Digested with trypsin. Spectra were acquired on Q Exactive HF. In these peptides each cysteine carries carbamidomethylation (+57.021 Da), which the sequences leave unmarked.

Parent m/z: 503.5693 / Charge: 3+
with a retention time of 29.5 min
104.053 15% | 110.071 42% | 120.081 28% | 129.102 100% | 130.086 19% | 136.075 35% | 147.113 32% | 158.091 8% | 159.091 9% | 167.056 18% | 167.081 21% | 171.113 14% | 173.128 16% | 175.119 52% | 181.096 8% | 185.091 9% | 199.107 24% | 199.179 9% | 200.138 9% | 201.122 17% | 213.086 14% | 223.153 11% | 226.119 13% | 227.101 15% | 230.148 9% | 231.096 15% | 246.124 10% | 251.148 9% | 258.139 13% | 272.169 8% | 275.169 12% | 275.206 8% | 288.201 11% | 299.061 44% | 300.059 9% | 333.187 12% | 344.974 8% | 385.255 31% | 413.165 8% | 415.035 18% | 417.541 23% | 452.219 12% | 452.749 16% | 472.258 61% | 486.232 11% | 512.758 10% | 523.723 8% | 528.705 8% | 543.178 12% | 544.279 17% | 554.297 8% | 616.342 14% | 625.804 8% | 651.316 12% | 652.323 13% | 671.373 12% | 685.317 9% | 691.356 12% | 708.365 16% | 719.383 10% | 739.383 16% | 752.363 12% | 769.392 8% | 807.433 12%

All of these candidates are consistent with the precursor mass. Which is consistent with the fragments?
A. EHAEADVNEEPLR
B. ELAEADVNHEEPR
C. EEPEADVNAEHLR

C. For the b and y ions, the match counts are 3 for A, 2 for B and 6 for C.

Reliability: high
Interpreted peaks:
ion	m/z
y_1	175.119
imm(H)	110.071
y_11 3+	417.541
y_6	739.383
a_2	231.096
y_2	288.201
y_9 2+	512.758
y_11 2+	625.804
y_1-NH3	158.091
y_4	554.297